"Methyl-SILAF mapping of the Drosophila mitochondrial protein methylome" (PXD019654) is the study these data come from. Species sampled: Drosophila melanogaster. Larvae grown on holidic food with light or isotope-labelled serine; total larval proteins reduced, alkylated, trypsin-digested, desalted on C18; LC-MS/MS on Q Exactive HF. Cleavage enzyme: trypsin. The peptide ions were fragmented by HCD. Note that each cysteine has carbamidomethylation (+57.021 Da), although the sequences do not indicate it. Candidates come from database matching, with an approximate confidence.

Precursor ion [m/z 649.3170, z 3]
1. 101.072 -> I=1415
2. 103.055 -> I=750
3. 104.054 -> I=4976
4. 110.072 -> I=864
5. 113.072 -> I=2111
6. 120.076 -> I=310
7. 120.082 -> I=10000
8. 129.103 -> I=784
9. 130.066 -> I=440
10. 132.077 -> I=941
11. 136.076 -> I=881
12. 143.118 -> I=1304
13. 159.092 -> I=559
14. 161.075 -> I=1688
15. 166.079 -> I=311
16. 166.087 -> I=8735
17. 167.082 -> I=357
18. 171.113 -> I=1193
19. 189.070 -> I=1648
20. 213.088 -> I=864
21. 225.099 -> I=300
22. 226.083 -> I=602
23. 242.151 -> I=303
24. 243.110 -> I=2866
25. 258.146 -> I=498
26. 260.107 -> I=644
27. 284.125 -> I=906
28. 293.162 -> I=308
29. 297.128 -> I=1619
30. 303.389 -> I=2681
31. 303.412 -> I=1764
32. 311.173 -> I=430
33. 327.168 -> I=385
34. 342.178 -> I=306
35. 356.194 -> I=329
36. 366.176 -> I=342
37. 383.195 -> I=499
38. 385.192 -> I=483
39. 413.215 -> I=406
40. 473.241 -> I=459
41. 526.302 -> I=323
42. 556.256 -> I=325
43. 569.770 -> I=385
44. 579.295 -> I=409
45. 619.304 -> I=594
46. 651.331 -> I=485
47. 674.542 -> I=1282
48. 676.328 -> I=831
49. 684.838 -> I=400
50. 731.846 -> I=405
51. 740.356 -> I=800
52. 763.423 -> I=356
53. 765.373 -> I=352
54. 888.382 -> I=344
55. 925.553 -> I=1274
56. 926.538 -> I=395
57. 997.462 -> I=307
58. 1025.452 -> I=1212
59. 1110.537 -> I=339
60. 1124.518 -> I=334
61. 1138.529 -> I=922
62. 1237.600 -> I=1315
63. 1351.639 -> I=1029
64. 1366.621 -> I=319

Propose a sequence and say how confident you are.
* LGSSQNWDHIVNQIGMF - confident, 99%

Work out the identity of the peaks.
{"120.082": "imm(F)", "166.087": "y1", "104.054": "imm(M)", "243.110": "internal QN", "161.075": "internal GM-CO", "189.070": "internal GM", "297.128": "y2", "101.072": "imm(Q)", "1237.600": "b11", "143.118": "a2", "1025.452": "b9", "171.113": "b2", "1351.639": "b12", "1138.529": "b10", "110.072": "imm(H)", "676.328": "b12++", "740.356": "b13++", "619.304": "b11++", "159.092": "imm(W)", "258.146": "b3", "473.241": "b5", "413.215": "internal NQIG", "731.846": "b13-NH3++", "327.168": "b4-H2O", "569.770": "b10++", "888.382": "b8", "366.176": "internal DHI", "1110.537": "a10", "356.194": "internal NQI", "342.178": "internal VNQ", "242.151": "internal QI"}

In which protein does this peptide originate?
Aspartate aminotransferase (Got2-RA, H5V866), residues 367 to 383 (shared; other genes: 1).